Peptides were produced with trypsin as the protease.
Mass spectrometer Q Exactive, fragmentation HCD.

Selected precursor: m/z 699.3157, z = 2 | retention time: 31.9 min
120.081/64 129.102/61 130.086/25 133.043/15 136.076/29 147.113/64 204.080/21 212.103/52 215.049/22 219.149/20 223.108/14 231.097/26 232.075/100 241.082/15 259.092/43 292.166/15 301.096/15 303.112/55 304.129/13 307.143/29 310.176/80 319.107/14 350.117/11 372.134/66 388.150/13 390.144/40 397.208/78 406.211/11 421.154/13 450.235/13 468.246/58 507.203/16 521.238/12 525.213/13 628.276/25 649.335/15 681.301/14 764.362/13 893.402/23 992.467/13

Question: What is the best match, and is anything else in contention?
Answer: EEFVEDKDVC[+57.0215]K
Est. probability: 0.99

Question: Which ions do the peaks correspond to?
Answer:
147.113,y1
307.143,y2
406.211,y3
521.238,y4
649.335,y5
764.362,y6
893.402,y7
992.467,y8
259.092,b2
129.102,y1-H2O
130.086,y1-NH3
241.082,b2-H2O
388.150,b3-H2O
231.097,a2
120.081,immonium F
133.043,immonium C(cam)

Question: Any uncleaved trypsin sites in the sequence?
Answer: It contains 1, located after K7.